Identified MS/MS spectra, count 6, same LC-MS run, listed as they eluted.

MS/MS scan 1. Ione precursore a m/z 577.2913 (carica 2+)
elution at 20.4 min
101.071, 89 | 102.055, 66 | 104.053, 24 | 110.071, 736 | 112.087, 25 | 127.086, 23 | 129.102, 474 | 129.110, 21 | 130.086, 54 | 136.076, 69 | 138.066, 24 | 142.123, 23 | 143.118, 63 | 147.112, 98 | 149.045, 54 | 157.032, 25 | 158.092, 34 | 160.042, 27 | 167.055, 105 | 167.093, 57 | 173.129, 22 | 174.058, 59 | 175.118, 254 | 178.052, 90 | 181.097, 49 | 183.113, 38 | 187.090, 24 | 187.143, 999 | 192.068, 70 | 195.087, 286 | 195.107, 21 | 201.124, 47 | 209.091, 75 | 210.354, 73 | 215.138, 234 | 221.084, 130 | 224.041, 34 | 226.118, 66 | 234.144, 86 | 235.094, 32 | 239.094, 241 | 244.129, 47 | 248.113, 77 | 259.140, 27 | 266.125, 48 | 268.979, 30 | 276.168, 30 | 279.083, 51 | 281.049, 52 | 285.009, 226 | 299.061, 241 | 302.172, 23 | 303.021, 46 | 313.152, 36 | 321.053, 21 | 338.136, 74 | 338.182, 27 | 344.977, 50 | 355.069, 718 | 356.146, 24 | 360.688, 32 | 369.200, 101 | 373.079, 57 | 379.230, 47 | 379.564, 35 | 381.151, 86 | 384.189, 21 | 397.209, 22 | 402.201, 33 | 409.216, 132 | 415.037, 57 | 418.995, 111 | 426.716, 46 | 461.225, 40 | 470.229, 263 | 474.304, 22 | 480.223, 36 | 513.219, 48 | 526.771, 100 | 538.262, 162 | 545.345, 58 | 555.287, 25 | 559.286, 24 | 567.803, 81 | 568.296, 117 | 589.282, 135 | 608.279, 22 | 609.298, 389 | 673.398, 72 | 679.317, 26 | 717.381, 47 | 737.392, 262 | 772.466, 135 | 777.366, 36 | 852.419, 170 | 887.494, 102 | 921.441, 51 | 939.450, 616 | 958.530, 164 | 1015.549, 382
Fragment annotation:
E immonium: 102.055
R-NH3 immonium: 112.087
Y immonium: 136.076
y1-NH3: 158.092
y1: 175.118
a2: 187.143
b2: 215.138
b3: 302.172
y2: 338.182
y6-NH3^2: 360.688
y6^2: 369.200
y3: 409.216
y7^2: 426.716
y8-H2O^2: 461.225
y8^2: 470.229
y9^2: 526.771
y4: 538.262
y5: 609.298
y6: 737.392
y7: 852.419
y8-H2O: 921.441
y8: 939.450
Candidate sequences:
* TLSDKAEAYR 90%

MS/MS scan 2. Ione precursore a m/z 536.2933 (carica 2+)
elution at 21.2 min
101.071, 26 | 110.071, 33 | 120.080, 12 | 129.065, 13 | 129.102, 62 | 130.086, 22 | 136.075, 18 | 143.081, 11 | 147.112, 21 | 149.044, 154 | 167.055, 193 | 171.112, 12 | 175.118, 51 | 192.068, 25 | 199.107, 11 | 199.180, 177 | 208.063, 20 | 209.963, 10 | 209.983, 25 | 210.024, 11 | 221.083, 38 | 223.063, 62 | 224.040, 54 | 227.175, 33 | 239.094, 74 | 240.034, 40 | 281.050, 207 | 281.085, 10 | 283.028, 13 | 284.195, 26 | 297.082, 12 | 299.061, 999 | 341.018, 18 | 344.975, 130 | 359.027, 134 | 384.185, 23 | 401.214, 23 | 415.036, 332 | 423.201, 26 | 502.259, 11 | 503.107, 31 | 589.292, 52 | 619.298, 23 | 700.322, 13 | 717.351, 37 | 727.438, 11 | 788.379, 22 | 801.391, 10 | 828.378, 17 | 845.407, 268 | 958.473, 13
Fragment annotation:
Q immonium: 101.071
y1: 175.118
a2: 199.180
b2: 227.175
b3: 284.195
y3-NH3: 384.185
y3: 401.214
y4: 502.259
y5: 589.292
y6-NH3: 700.322
y6: 717.351
y7: 788.379
y8-NH3: 828.378
y8: 845.407
Candidate sequences:
* LIGAQSTPER 99%

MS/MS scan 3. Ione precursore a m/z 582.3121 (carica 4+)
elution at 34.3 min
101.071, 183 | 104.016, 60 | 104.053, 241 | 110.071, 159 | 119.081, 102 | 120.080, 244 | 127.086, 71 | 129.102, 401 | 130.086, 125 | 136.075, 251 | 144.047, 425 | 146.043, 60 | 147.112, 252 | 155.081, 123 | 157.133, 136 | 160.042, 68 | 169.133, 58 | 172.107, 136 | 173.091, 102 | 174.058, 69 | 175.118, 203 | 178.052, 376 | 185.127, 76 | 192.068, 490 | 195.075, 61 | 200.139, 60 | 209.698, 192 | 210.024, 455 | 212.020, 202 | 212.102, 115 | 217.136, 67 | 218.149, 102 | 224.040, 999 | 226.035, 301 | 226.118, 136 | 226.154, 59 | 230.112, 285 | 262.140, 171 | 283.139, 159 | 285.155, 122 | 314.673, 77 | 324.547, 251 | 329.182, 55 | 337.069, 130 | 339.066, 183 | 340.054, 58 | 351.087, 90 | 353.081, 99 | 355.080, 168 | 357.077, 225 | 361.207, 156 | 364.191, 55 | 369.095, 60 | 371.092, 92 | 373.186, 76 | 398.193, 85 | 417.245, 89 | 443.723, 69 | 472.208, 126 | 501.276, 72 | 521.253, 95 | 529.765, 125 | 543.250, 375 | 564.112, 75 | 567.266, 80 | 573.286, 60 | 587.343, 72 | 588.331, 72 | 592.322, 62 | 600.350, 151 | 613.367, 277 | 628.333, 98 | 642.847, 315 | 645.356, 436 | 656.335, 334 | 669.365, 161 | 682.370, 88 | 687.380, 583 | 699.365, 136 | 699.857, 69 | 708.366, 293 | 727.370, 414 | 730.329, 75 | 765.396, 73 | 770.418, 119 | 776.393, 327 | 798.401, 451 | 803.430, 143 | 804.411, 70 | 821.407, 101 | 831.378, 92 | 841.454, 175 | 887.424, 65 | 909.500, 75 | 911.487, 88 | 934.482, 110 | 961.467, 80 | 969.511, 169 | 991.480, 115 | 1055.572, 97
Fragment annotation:
Q immonium: 101.071
M immonium: 104.053
y1-H2O: 129.102
y1-NH3: 130.086
y1: 147.112
y2-H2O: 200.139
y2: 218.149
y3-NH3: 329.182
b7^2: 364.191
y4: 417.245
b4: 472.208
b5: 543.250
y11^2: 592.322
y6: 613.367
y12^2: 642.847
b6: 656.335
y13-H2O^2: 699.365
y13-NH3^2: 699.857
y13^2: 708.366
b7: 727.370
a8: 770.418
b8: 798.401
b9: 911.487
y10: 1055.572
Candidate sequences:
* ERADAIAAIMTQEQGKPVAQAK 99%
Probably mixed in: KPQFVSPGQMGNIVDK/3 at m/z 582.31, with b2 226.154, y2 262.140, y3 361.207, b4 501.276, y5 588.331, b5 600.350, y6 645.356, b6 687.380, y7 776.393, b8 841.454, y9 961.467, b9 969.511

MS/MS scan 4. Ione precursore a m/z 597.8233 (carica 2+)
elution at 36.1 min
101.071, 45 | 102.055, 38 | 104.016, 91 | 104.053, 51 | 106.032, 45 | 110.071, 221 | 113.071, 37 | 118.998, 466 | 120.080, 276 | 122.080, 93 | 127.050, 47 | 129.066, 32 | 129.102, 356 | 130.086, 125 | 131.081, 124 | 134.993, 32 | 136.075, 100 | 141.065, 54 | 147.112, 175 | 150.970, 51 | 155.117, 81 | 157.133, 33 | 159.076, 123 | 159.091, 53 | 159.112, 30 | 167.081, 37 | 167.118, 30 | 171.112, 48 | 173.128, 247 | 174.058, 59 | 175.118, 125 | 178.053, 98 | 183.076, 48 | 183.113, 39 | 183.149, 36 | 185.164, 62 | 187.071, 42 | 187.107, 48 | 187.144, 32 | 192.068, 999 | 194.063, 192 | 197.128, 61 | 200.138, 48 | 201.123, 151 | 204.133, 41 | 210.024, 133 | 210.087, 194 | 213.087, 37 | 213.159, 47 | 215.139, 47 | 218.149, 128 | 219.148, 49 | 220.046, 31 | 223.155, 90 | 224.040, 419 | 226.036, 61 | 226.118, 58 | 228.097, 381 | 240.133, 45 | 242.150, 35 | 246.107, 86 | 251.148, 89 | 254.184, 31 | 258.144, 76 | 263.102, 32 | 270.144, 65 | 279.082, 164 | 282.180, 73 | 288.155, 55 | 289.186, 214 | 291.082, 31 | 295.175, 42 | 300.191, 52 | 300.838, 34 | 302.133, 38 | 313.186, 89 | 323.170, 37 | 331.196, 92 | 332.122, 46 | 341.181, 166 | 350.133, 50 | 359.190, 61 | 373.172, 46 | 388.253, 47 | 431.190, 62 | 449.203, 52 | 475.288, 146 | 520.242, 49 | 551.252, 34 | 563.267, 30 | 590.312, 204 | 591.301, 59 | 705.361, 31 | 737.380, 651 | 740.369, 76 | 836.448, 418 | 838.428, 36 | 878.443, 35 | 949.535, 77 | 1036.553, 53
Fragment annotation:
F immonium: 120.080
y1-H2O: 129.102
y1-NH3: 130.086
a2: 131.081
b2-H2O: 141.065
y1: 147.112
b2: 159.076
y2-H2O: 200.138
y2-NH3: 201.123
y2: 218.149
b3-H2O: 228.097
internal-SVA-H2O: 240.133
internal-VAA: 242.150
b3: 246.107
internal-SVA: 258.144
internal-SSL-H2O: 270.144
internal-SLV-H2O: 282.180
internal-SSL: 288.155
y3: 289.186
internal-SLV: 300.191
internal-DSV: 302.133
a4: 331.196
internal-FDS-H2O: 332.122
b4-H2O: 341.181
internal-FDS: 350.133
b4: 359.190
internal-DSVA: 373.172
y4: 388.253
internal-VFDS: 449.203
y5: 475.288
y6: 590.312
y7: 737.380
y8: 836.448
y9: 949.535
y10: 1036.553
Candidate sequences:
* ASSLVFDSVAAK 99%

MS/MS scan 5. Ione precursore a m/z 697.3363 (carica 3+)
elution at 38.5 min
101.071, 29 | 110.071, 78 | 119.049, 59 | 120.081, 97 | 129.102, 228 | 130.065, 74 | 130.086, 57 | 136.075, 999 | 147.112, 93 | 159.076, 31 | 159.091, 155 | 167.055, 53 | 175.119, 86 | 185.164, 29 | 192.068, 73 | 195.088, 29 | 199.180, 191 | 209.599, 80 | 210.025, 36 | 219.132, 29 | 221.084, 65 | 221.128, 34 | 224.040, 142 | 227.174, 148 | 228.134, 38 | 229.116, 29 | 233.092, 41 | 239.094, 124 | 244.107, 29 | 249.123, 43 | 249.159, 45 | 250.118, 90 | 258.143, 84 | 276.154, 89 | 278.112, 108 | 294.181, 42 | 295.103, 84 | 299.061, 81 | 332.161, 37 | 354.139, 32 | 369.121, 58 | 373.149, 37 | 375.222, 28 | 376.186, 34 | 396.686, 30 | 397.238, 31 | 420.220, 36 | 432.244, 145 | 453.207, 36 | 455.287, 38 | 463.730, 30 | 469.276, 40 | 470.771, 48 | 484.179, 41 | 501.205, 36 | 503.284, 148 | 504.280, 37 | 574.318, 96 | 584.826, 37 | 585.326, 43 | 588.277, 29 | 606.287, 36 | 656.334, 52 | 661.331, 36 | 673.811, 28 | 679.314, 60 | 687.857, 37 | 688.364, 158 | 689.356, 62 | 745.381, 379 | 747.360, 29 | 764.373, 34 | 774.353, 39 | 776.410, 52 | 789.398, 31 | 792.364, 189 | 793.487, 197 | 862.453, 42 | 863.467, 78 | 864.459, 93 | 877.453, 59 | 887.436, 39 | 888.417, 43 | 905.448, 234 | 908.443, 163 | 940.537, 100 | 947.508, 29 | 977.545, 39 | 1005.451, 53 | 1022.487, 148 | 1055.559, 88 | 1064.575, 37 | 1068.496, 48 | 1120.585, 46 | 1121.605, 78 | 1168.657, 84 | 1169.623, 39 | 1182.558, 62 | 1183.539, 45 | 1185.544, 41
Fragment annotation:
Q immonium: 101.071
y1-H2O: 129.102
y1-NH3: 130.086
Y immonium: 136.075
y1: 147.112
W immonium: 159.091
internal-AGV: 228.134
internal-VE: 229.116
internal-GW: 244.107
internal-YN-CO: 250.118
y2-H2O: 258.143
y2: 276.154
internal-YN: 278.112
internal-EGW: 373.149
y3: 375.222
b6^2: 396.686
b3: 420.220
y4: 432.244
internal-QEGW: 501.205
y5: 503.284
y6: 574.318
b5-H2O: 588.277
b5: 606.287
y7: 688.364
y8: 745.381
a6: 764.373
b6-H2O: 774.353
b6: 792.364
a7: 877.453
b7-H2O: 887.436
b7-NH3: 888.417
b7: 905.448
y9: 908.443
y10-NH3: 1005.451
y10: 1022.487
b9: 1182.558
y11: 1185.544
Candidate sequences:
* KYQEGWLYNYGNAAGVEK 99%

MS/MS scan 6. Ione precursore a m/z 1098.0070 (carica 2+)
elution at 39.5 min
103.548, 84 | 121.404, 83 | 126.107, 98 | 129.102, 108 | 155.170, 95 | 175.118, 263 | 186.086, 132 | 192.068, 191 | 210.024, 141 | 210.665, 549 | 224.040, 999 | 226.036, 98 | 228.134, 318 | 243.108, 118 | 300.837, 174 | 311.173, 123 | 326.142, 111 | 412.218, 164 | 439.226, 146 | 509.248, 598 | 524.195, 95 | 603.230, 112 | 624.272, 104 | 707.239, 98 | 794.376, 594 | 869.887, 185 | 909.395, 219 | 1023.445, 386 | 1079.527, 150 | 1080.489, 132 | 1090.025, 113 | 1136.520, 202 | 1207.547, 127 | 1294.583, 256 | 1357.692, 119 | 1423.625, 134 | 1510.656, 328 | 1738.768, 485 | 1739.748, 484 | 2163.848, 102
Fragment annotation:
y1: 175.118
internal-NA: 186.086
b2: 228.134
internal-NAG: 243.108
b5-H2O: 439.226
y4: 509.248
y5: 624.272
y7: 794.376
y16^2: 869.887
y8: 909.395
y9: 1023.445
y10: 1136.520
y11: 1207.547
y12: 1294.583
y13: 1423.625
y14: 1510.656
y16: 1738.768
Candidate sequences:
* LNAGTPMSESAINDGLDGNYR 99%

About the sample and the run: Protease: trypsin. Mass spectrometer used: Q Exactive HF.